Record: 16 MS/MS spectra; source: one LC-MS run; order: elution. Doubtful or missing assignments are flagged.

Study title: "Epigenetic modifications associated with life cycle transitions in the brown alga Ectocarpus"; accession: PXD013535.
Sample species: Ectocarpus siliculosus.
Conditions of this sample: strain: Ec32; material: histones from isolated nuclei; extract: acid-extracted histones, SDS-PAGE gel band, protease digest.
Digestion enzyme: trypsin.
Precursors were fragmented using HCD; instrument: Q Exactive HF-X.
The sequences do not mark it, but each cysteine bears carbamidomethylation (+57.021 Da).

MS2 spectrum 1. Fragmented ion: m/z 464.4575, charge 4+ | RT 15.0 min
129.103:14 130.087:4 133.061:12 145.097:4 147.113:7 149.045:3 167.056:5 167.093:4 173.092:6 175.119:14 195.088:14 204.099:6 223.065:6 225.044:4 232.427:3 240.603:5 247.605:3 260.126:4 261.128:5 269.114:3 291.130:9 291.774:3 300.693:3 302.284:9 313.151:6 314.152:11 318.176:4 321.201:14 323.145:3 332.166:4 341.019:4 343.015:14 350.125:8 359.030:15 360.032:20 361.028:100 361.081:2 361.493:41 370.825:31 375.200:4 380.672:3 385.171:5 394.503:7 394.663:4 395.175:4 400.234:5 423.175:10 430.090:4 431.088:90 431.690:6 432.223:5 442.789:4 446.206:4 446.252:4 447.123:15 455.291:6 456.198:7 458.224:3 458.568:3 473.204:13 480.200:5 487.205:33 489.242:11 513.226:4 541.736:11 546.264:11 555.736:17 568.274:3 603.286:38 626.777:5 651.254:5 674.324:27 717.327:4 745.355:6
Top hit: unassigned

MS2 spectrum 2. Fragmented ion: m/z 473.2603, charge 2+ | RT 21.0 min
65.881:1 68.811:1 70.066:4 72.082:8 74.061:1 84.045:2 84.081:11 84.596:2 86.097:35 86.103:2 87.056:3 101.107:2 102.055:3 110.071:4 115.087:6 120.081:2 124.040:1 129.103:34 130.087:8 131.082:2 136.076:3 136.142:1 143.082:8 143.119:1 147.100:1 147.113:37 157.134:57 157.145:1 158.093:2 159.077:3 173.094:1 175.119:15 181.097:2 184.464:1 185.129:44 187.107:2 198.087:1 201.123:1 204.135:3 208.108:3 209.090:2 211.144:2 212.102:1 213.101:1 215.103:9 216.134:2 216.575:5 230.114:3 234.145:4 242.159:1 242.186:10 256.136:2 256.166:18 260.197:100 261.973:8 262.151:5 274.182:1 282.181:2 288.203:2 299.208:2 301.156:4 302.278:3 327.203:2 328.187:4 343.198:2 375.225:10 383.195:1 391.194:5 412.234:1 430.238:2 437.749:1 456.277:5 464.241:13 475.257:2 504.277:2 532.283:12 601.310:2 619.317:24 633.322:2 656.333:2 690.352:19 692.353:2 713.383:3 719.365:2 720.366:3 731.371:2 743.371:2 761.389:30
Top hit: ALAASGTQAR 90%
What each peak is: [(175.119, "y1"), (475.257, "y4"), (532.283, "y5"), (619.317, "y6"), (690.352, "y7"), (761.389, "y8"), (185.129, "b2"), (256.166, "b3"), (327.203, "b4"), (158.093, "y1-NH3"), (601.310, "y6-H2O"), (301.156, "y6-H2O++"), (157.134, "a2"), (299.208, "a4"), (115.087, "internal AA-CO"), (131.082, "internal AS-CO"), (143.082, "internal AA"), (159.077, "internal AS"), (212.102, "internal TQ-H2O"), (230.114, "internal TQ"), (343.198, "internal LAAS"), (74.061, "imm T"), (84.045, "imm Q-NH3"), (86.097, "imm L/I")]

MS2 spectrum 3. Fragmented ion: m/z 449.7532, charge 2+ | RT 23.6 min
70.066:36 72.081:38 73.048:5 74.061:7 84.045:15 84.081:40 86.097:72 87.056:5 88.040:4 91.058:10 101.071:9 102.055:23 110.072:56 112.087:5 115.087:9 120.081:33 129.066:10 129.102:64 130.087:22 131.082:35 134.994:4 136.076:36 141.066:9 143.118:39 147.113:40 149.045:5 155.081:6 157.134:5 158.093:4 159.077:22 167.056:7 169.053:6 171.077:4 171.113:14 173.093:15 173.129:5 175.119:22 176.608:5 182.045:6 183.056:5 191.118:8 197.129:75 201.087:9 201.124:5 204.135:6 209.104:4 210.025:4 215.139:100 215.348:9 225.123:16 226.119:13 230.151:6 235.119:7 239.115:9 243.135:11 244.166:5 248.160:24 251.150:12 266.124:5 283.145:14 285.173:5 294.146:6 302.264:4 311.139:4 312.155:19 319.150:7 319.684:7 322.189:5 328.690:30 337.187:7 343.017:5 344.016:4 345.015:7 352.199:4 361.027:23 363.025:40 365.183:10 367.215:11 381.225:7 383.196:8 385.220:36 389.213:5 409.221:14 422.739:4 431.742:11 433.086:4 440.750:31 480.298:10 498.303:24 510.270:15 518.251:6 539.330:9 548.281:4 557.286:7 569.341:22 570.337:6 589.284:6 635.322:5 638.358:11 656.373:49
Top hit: ELSALHTK 95%
What each peak is: [(147.113, "y1"), (248.160, "y2"), (385.220, "y3"), (498.303, "y4"), (569.341, "y5"), (285.173, "y5++"), (656.373, "y6"), (328.690, "y6++"), (243.135, "b2"), (129.102, "y1-H2O"), (130.087, "y1-NH3"), (230.151, "y2-H2O"), (480.298, "y4-H2O"), (638.358, "y6-H2O"), (319.684, "y6-H2O++"), (225.123, "b2-H2O"), (312.155, "b3-H2O"), (383.196, "b4-H2O"), (102.055, "a1"), (215.139, "a2"), (440.750, "p-H2O++"), (322.189, "internal ALH"), (352.199, "internal LHT"), (409.221, "internal SALH"), (74.061, "imm T"), (84.045, "imm E-H2O"), (84.081, "imm K-NH3"), (86.097, "imm L/I"), (110.072, "imm H")]

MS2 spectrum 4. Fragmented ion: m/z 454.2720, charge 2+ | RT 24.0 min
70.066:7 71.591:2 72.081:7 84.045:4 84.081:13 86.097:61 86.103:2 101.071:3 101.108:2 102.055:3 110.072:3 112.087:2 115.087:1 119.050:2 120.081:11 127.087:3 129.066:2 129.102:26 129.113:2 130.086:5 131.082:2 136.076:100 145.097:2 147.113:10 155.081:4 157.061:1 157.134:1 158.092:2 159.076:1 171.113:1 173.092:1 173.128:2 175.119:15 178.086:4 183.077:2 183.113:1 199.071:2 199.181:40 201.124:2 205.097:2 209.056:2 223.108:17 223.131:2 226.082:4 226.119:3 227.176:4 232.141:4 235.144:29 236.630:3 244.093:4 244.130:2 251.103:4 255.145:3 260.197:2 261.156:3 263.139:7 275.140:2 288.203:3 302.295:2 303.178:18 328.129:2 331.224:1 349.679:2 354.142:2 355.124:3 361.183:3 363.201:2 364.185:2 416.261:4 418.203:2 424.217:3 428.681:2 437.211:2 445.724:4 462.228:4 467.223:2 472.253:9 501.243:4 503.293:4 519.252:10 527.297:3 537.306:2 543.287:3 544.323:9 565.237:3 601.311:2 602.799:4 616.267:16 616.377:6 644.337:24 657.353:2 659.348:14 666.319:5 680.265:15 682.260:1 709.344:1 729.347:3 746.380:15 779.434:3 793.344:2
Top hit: KYISAAVR 80%; alternatively something else 20%
What each peak is: [(175.119, "y1"), (416.261, "y4"), (503.293, "y5"), (616.377, "y6"), (779.434, "y7"), (158.092, "y1-NH3"), (275.140, "b2-NH3"), (101.108, "a1"), (364.185, "internal YIS"), (72.081, "imm V"), (84.081, "imm K-NH3"), (86.097, "imm L/I"), (112.087, "imm R-NH3"), (129.113, "imm R"), (136.076, "imm Y")]
Likely also present: ENFGTEGR (2+), giving y2 232.141, b2 244.093, y3 361.183, y4 462.228, y5 519.252, y6 666.319

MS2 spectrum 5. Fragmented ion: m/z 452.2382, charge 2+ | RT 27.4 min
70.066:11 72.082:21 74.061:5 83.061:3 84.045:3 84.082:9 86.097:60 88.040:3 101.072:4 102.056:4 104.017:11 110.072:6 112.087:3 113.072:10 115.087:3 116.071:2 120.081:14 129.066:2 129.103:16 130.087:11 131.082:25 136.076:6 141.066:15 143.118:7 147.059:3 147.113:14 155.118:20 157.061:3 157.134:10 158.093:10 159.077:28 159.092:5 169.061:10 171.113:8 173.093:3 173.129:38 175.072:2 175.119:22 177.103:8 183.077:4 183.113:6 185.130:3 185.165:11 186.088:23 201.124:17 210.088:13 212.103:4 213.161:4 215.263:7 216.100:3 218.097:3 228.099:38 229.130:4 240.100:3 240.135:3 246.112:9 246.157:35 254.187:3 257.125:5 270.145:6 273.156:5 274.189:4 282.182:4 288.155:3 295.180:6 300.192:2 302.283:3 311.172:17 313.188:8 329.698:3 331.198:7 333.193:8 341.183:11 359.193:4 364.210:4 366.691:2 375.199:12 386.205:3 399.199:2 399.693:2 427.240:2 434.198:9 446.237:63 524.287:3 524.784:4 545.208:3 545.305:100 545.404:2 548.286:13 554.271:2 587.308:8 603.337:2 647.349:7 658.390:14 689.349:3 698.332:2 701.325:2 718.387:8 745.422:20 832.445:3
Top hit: ANAVNTWK 90%
What each peak is: [(147.113, "y1"), (333.193, "y2"), (548.286, "y4"), (647.349, "y5"), (718.387, "y6"), (832.445, "y7"), (186.088, "b2"), (257.125, "b3"), (129.103, "y1-H2O"), (130.087, "y1-NH3"), (169.061, "b2-NH3"), (240.100, "b3-NH3"), (158.093, "a2"), (229.130, "a3"), (72.082, "imm V"), (74.061, "imm T"), (84.082, "imm K-NH3"), (159.092, "imm W")]
Likely also present: ASSIVAEAR (2+), giving b2 159.077, y1 175.119, y2 246.157, b4 359.193, y3 375.199, y4 446.237, y5 545.305, y6 658.390, y7 745.422

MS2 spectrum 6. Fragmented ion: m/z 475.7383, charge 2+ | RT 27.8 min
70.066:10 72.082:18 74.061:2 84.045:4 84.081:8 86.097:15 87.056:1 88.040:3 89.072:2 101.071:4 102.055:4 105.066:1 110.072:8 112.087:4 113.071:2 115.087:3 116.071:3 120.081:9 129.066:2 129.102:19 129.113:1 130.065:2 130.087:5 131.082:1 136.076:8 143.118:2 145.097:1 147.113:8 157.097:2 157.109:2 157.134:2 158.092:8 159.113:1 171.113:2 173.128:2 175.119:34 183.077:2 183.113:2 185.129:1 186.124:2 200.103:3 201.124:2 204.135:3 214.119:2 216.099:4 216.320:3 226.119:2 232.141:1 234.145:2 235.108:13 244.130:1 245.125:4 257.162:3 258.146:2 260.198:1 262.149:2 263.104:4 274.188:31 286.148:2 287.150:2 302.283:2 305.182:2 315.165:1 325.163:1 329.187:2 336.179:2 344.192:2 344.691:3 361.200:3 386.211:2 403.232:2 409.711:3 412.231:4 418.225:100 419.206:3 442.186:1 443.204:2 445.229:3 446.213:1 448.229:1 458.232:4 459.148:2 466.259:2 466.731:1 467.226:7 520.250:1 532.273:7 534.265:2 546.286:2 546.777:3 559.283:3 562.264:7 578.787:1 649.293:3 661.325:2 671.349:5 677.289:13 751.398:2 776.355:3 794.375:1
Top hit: DFREEVR 90%
What each peak is: [(175.119, "y1"), (274.188, "y2"), (403.232, "y3"), (532.273, "y4"), (344.691, "y5++"), (418.225, "y6++"), (263.104, "b2"), (419.206, "b3"), (677.289, "b5"), (776.355, "b6"), (157.109, "y1-H2O"), (158.092, "y1-NH3"), (257.162, "y2-NH3"), (671.349, "y5-NH3"), (336.179, "y5-NH3++"), (409.711, "y6-NH3++"), (88.040, "a1"), (235.108, "a2"), (649.293, "a5"), (466.731, "p-H2O++"), (467.226, "p-NH3++"), (562.264, "internal FREE"), (72.082, "imm V"), (84.045, "imm E-H2O"), (102.055, "imm E"), (112.087, "imm R-NH3"), (120.081, "imm F"), (129.113, "imm R")]

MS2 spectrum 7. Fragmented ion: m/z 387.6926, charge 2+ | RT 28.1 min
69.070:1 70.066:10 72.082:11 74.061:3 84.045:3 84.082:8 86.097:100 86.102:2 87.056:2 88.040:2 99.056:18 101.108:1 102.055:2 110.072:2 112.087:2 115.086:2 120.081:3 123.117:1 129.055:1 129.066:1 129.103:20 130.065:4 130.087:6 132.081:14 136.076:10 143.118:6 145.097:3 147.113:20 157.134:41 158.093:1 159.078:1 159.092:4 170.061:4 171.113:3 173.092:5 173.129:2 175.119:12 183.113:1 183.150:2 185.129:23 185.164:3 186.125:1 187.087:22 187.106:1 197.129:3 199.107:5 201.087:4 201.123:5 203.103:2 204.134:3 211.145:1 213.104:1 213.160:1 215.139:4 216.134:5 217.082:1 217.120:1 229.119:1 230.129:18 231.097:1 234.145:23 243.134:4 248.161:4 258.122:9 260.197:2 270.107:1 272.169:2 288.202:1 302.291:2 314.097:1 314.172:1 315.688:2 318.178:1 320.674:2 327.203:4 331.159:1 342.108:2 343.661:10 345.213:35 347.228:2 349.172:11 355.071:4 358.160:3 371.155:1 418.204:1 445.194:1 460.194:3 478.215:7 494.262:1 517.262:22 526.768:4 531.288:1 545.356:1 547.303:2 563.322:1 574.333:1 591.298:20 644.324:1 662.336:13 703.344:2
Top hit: AWGDPTK 70%; alternatively something else 30%
What each peak is: [(147.113, "y1"), (248.161, "y2"), (345.213, "y3"), (517.262, "y5"), (703.344, "y6"), (258.122, "b2"), (129.103, "y1-H2O"), (130.087, "y1-NH3"), (327.203, "y3-H2O"), (343.661, "y6-NH3++"), (230.129, "a2"), (270.107, "internal GDP"), (371.155, "internal GDPT"), (70.066, "imm P"), (74.061, "imm T"), (84.082, "imm K-NH3"), (88.040, "imm D"), (101.108, "imm K"), (159.092, "imm W")]

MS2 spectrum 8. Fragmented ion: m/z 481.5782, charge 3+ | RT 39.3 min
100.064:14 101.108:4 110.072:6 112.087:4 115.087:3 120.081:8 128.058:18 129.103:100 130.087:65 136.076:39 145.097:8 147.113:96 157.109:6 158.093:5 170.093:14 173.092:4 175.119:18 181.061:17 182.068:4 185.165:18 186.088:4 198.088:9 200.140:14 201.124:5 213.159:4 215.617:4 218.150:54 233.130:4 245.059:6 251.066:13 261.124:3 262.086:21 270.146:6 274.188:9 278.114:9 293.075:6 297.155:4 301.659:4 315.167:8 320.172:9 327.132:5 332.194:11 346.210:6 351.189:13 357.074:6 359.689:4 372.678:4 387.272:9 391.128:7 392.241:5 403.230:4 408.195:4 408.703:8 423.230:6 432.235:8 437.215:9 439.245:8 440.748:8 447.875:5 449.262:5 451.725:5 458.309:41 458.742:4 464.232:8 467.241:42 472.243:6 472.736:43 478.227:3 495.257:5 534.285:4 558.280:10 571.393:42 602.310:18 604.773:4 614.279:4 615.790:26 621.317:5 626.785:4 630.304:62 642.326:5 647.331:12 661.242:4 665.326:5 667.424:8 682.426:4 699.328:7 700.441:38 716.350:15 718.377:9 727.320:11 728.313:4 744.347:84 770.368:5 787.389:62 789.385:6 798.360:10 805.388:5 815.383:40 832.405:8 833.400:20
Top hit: LVDALDDTPGRDR 60%; alternatively something else 40%
What each peak is: [(175.119, "y1"), (351.189, "y6++"), (408.703, "y7++"), (558.280, "y10++"), (615.790, "y11++"), (665.326, "y12++"), (213.159, "b2"), (157.109, "y1-H2O"), (158.093, "y1-NH3"), (185.165, "a2"), (112.087, "imm R-NH3")]
Likely also present: NM(ox)EIAIVR (2+), giving b2 262.086, y2 274.188, y3 387.272, b3 391.128, y4 458.309, y5 571.393, y6 700.441

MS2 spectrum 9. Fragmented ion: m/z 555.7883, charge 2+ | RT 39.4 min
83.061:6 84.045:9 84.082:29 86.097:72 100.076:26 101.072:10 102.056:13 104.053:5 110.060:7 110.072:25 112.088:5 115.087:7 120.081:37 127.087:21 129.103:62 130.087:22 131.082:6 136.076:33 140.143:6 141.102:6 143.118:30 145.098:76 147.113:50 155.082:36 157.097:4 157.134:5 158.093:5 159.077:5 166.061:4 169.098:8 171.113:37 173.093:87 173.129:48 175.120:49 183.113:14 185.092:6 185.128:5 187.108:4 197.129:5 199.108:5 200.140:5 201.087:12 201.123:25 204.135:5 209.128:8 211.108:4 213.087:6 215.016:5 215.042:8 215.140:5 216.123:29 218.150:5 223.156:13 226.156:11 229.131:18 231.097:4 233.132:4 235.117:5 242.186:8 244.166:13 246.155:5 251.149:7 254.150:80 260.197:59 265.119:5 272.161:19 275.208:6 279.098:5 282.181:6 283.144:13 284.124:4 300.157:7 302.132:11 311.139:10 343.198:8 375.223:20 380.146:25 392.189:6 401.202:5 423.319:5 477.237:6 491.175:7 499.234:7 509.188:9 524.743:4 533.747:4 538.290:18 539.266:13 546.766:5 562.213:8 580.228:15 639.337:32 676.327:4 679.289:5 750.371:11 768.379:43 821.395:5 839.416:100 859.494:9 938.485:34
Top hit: unassigned

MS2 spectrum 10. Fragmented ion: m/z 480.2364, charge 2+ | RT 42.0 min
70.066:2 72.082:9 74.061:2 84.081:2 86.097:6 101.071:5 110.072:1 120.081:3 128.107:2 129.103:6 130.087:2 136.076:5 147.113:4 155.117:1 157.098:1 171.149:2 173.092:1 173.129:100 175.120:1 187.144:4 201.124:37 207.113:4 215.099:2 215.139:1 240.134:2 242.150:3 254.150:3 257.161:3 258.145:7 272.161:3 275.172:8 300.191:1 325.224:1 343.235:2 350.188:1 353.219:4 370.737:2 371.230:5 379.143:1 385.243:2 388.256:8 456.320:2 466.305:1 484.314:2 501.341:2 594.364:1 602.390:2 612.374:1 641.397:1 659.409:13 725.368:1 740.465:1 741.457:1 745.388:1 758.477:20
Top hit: AYCFAVTK 25%; alternatively something else 75%
What each peak is: [(147.113, "y1"), (725.368, "y6"), (129.103, "y1-H2O"), (130.087, "y1-NH3"), (201.124, "y4-NH3++"), (207.113, "a2"), (254.150, "internal AVT-H2O"), (272.161, "internal AVT"), (379.143, "internal CFA"), (72.082, "imm V"), (74.061, "imm T"), (84.081, "imm K-NH3"), (120.081, "imm F"), (136.076, "imm Y")]
Likely also present: TVVGTIIQK (2+), giving y2 275.172, b3 300.191, y3 388.256, y4 501.341, y5 602.390, y6 659.409, y7 758.477

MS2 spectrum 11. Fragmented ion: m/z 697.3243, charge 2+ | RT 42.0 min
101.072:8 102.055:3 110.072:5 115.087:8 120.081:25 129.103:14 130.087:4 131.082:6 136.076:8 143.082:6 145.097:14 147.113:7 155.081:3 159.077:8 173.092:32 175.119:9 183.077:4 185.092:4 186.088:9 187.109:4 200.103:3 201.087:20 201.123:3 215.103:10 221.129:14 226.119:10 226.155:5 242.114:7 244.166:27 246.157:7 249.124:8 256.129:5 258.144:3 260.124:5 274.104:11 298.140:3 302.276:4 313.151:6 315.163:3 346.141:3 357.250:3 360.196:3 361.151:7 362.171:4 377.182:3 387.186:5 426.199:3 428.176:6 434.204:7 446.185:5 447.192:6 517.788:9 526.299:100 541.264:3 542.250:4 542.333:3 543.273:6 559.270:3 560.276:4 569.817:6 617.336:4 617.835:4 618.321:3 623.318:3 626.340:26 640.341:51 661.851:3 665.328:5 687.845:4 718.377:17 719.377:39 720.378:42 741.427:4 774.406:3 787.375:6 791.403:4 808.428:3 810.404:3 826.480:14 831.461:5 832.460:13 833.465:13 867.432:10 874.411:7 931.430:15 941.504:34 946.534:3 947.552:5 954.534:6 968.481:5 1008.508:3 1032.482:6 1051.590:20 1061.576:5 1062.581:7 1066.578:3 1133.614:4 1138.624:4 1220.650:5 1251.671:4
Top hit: VDFTGSM(ox)PPAEAR 98%
What each peak is: [(175.119, "y1"), (246.157, "y2"), (640.341, "y6"), (787.375, "y7"), (874.411, "y8"), (931.430, "y9"), (1032.482, "y10"), (215.103, "b2"), (362.171, "b3"), (623.318, "y6-NH3"), (867.432, "y9-CH4SO"), (968.481, "y10-CH4SO"), (187.109, "a2"), (665.328, "p-CH4SO++"), (102.055, "imm E"), (120.081, "imm F")]

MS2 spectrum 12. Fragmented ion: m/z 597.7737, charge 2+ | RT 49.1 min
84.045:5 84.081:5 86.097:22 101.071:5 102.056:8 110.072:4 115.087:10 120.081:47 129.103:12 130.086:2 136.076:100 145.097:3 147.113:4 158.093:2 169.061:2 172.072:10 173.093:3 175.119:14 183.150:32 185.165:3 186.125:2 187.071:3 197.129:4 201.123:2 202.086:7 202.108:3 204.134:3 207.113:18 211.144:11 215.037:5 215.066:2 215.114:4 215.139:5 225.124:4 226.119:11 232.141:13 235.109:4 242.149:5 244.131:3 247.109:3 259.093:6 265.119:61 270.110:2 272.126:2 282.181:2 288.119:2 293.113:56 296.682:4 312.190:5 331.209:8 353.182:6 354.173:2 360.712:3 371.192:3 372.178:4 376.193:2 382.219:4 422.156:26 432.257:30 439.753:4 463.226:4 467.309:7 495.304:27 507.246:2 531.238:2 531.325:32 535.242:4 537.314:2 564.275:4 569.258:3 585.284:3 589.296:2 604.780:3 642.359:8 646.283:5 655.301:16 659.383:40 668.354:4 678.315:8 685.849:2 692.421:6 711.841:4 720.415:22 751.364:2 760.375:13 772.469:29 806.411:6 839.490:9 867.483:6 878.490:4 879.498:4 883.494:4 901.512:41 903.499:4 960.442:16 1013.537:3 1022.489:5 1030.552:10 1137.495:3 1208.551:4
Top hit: not identified
Seems to contain ions of: YEELQVTVGR (2+), giving y1 175.119, y2 232.141, b2 293.113, y3 331.209, b3 422.156, y4 432.257, y5 531.325, b4 535.242, y6 659.383, y7 772.469, y8 901.512, y9 1030.552

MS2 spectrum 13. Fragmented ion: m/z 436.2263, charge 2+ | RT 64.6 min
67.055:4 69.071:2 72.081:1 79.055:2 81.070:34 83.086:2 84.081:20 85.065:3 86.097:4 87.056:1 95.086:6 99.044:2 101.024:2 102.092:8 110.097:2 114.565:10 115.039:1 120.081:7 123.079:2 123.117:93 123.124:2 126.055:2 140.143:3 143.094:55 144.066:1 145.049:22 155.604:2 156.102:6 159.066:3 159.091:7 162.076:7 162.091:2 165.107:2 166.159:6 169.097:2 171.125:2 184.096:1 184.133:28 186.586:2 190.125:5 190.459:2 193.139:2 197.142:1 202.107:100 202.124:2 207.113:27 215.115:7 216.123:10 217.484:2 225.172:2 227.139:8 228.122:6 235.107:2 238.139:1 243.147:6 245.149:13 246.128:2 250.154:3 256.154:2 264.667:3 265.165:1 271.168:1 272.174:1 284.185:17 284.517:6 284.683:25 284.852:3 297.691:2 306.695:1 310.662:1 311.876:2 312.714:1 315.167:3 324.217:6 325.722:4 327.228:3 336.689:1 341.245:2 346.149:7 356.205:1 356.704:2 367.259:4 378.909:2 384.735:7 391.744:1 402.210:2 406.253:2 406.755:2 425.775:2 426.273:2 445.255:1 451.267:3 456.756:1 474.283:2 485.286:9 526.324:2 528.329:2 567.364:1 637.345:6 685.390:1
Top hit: unassigned

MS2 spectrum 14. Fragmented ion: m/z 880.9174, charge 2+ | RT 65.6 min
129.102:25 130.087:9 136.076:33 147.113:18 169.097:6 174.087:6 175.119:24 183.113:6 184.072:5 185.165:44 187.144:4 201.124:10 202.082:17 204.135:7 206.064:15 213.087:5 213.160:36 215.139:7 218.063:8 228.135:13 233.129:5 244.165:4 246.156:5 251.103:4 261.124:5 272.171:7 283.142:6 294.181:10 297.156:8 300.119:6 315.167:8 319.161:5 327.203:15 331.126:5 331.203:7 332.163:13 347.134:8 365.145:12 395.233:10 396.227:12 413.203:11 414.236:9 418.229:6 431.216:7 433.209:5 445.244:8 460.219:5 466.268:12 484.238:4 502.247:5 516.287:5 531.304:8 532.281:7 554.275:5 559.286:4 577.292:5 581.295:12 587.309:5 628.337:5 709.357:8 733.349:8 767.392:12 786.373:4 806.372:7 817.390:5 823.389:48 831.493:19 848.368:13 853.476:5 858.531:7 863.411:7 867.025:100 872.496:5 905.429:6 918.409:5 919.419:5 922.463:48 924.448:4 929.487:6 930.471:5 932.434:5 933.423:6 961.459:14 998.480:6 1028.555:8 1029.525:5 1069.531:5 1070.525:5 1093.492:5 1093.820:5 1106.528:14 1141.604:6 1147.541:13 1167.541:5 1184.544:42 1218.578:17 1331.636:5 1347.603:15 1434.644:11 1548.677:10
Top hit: none found

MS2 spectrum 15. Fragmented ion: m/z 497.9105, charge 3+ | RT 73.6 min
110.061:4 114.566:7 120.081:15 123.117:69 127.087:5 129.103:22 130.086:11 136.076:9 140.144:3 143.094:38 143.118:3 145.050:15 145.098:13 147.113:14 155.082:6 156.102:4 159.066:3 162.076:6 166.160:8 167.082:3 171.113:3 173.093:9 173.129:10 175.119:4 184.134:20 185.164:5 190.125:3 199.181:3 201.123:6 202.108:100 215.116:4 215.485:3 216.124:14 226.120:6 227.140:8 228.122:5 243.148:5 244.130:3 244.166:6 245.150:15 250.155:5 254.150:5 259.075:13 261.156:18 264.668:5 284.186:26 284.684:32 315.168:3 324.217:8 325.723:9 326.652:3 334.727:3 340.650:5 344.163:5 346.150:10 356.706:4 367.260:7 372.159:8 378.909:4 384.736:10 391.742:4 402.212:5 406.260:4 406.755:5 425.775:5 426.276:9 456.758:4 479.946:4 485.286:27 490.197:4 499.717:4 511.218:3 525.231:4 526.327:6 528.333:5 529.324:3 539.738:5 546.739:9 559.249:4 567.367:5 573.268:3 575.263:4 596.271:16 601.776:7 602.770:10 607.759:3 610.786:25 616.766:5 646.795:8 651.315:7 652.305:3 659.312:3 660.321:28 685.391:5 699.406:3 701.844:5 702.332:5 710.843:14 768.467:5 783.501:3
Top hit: not identified

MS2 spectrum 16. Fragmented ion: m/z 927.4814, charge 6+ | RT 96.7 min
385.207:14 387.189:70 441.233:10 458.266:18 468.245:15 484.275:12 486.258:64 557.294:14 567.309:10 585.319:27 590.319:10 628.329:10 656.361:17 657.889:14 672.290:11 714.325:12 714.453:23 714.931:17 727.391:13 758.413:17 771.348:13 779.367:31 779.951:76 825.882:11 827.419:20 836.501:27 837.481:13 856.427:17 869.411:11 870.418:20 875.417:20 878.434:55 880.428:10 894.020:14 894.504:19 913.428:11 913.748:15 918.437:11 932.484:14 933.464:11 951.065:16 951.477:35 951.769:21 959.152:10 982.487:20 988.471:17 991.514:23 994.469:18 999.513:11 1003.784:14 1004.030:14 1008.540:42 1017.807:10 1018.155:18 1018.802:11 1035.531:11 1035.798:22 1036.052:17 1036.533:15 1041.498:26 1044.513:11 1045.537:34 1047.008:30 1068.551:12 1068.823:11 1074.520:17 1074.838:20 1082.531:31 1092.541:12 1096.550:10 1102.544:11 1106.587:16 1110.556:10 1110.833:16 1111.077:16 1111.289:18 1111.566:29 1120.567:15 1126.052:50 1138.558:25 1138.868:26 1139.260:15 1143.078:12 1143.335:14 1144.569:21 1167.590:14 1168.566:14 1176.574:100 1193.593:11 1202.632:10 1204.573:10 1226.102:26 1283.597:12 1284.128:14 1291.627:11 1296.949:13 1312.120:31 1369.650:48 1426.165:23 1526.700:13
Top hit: no confident match